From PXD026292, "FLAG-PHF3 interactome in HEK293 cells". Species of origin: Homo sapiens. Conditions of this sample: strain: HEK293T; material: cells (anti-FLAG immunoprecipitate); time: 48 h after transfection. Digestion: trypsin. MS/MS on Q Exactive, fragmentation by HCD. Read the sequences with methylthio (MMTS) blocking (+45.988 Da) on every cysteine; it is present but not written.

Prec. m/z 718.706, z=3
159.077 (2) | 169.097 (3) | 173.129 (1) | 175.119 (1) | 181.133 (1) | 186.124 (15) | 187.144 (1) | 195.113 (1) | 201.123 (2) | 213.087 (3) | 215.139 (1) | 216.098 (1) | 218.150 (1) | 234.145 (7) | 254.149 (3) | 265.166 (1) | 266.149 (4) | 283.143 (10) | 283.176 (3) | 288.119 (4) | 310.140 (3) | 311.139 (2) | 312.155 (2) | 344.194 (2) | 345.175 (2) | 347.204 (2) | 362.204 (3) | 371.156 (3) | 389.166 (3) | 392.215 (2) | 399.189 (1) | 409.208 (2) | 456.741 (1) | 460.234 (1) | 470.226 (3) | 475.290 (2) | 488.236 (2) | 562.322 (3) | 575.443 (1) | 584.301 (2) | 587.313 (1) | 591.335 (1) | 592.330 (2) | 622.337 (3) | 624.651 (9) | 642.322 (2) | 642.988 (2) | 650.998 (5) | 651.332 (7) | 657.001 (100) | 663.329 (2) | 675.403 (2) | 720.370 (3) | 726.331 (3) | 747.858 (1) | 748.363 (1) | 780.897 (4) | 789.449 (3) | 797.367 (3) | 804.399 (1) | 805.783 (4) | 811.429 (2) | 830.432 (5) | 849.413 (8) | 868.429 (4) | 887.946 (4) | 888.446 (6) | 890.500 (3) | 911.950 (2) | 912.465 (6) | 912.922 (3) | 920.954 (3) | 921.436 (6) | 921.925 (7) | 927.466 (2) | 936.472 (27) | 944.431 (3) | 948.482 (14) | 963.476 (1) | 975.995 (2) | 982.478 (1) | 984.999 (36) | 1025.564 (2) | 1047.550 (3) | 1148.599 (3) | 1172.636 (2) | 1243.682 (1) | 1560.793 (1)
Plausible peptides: not identified